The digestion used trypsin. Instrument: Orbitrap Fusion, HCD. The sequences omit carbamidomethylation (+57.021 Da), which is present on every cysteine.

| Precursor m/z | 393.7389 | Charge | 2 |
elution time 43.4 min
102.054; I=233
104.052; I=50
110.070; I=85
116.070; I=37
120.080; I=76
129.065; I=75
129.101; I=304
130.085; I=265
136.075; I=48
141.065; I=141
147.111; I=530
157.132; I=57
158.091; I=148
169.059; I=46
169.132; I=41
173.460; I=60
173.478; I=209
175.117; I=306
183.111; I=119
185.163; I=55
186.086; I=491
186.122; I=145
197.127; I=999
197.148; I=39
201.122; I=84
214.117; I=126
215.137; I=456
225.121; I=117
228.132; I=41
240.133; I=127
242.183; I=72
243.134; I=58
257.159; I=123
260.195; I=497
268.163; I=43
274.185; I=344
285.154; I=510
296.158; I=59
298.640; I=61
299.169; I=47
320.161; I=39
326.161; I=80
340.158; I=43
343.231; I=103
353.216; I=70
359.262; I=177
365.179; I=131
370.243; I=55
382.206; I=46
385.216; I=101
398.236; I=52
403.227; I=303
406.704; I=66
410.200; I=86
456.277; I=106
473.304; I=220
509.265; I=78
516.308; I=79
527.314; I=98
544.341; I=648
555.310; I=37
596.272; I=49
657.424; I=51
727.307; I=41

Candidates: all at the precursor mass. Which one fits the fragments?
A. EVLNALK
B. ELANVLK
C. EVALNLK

B, peptide ELANVLK. Tally of matched b and y ions: 3 for A, 7 for B and 3 for C.

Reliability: very high, 99%
Fragment annotation: a_1 (102.054), y_1-H2O (129.101), y_1-NH3 (130.085), y_1 (147.111), a_2 (215.137), b_2-H2O (225.121), y_2-H2O (242.183), b_2 (243.134), y_2 (260.195), internal-ANV (285.154), b_3-H2O (296.158), internal-LAN (299.169), y_3 (359.262), internal-LANV (398.236), b_4-H2O (410.200), y_4-NH3 (456.277), y_4 (473.304), b_5-H2O (509.265), y_5-NH3 (527.314), y_5 (544.341), y_6 (657.424)